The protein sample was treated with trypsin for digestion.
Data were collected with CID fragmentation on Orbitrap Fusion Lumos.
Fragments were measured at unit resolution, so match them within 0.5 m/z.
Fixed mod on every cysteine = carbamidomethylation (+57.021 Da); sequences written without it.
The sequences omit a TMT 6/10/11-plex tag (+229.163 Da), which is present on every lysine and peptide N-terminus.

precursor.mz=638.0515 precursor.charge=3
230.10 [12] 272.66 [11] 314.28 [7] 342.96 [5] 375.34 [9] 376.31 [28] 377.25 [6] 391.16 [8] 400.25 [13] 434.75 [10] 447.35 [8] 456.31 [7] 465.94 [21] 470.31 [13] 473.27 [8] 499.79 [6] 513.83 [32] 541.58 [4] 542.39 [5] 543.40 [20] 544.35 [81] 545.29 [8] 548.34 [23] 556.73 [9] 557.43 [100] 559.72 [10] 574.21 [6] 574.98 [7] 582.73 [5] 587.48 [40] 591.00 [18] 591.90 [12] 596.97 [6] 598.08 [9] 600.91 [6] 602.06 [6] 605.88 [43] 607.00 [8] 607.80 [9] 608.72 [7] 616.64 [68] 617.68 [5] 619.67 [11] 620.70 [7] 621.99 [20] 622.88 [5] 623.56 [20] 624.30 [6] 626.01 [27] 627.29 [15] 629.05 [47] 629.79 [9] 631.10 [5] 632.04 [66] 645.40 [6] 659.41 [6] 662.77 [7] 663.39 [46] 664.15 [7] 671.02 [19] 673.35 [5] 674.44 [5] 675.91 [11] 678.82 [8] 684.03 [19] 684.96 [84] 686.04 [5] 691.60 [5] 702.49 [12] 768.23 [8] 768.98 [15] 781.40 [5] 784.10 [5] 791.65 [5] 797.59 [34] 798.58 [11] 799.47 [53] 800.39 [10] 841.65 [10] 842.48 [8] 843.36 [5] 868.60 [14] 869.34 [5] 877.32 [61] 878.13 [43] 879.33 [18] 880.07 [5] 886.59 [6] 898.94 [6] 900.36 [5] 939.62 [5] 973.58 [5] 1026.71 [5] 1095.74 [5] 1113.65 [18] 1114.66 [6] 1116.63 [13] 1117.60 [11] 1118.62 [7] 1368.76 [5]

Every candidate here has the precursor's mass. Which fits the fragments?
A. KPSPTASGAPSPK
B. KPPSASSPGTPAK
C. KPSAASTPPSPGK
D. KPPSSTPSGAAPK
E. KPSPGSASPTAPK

KPPSASSPGTPAK, option B. For the b and y ions, the match counts are 9 for A, 28 for B, 11 for C, 16 for D and 16 for E.

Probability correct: 99%
Identified fragments:
ion	m/z
y3 2+	272.66
y1	376.31
y1 iso1	377.25
b3 2+ or y6-H2O 2+	391.16
y6 2+	400.25
b4 2+ or y7-H2O 2+	434.75
y2	447.35
b5 2+	470.31
b6 2+	513.83
y3	544.35
y3 iso1	545.29
b7-H2O 2+	548.34
b7 2+	557.43
b1	587.48
b8 2+	605.88
precursor-H2O 3+	632.04
y4	645.40
y12 2+	663.39
b10-H2O 2+	675.91
b10 2+	684.96
y5	702.49
b12 2+	768.98
y6	799.47
y6 iso1	800.39
b4	868.60
y7	886.59
b5	939.62
y8	973.58
b6	1026.71
b7-H2O	1095.74
b7	1113.65
b7 iso1	1114.66
b10	1368.76